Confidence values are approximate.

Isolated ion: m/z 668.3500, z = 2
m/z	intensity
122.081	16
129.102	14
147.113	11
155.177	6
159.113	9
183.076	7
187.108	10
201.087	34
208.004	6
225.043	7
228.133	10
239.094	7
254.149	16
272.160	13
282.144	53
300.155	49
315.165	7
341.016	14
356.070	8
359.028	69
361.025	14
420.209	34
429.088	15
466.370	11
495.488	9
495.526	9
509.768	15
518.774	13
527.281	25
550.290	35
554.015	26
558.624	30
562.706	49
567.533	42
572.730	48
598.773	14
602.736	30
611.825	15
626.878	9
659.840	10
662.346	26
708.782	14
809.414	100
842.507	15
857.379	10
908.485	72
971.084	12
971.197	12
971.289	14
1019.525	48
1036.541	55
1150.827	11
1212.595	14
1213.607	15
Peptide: (ac)-ASVQVFNKSGEK
Conf.: very high, 99%
Modifications: acetylation on the N-terminus
Molecular formula: C58H94N16O20
Calculated monoisotopic mass: 1334.6830 Da
Share of listed intensity explained: 47%
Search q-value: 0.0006
Protein match: Large ribosomal subunit protein uL4 (SS50377_18866, V6LLG6)
Organism: Spironucleus salmonicida
Stretches of unproven order: N7-K8, S9-E11
Peak identities: 147.113 is y1 | 420.209 is y4 | 662.346 is y6 | 809.414 is y7 | 908.485 is y8 | 1036.541 is y9 | 518.774 is y9(2+) | 611.825 is y11(2+) | 201.087 is b2 | 300.155 is b3 | 527.281 is b5 | 129.102 is y1-H2O | 315.165 is y3-H2O | 509.768 is y9-H2O(2+) | 183.076 is b2-H2O | 282.144 is b3-H2O | 272.160 is a3 | 659.840 is parent-NH3(2+) | 159.113 is internal SV-CO | 187.108 is internal SV | 228.133 is internal VQ

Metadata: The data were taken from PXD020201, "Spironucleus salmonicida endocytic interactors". The material is from Spironucleus salmonicida. Experimental condition: extract: native anti-HA co-immunoprecipitation eluate. The protein sample was treated with trypsin for digestion. The experiment used Orbitrap Fusion Lumos as its mass spectrometer.